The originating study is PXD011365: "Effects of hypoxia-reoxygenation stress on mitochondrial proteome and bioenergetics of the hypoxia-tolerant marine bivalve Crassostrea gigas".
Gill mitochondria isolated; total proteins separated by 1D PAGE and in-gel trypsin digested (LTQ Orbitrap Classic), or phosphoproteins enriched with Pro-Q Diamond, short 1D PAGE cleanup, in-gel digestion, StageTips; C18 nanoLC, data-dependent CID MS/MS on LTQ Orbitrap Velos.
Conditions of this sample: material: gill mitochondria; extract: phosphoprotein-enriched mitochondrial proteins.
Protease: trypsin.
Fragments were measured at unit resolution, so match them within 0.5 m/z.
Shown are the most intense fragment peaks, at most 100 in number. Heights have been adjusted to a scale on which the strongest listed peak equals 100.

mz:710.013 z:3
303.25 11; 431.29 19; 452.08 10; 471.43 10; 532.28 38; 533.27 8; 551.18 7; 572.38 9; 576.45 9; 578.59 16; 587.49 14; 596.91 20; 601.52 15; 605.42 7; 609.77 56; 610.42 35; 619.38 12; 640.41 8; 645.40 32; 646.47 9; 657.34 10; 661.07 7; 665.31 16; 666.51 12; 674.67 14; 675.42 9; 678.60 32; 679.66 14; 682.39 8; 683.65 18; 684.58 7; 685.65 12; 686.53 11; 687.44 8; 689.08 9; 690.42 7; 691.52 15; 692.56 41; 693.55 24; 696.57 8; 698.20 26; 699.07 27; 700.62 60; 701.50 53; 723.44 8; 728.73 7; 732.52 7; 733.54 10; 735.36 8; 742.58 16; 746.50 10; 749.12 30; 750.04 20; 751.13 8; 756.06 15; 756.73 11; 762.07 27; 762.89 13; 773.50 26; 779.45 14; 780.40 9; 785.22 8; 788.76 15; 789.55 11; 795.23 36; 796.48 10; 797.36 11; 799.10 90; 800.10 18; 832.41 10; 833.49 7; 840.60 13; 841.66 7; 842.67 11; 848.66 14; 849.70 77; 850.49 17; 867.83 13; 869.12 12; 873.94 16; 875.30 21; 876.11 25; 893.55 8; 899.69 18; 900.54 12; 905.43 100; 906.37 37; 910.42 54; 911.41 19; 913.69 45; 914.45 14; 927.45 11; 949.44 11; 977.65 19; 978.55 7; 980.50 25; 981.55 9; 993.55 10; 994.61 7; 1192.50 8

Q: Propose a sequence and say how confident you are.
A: HYFYADLPQGYQITQQR
Confidence in the match: 0.99

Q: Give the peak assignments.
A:
303.25: y2
431.29: y3
532.28: y4
645.40: y5
773.50: y6
993.55: y8
609.77: y10++
682.39: b5
797.36: b6
910.42: b7
1192.50: b10
596.91: b10++
678.60: b11++
742.58: b12++
799.10: b13++
849.70: b14++
913.69: b15++
977.65: b16++
533.27: y4 iso1
646.47: y5 iso1
911.41: b7 iso1
994.61: y8 iso1

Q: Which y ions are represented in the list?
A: y2, y3, y4, y5, y6, y8 and y10.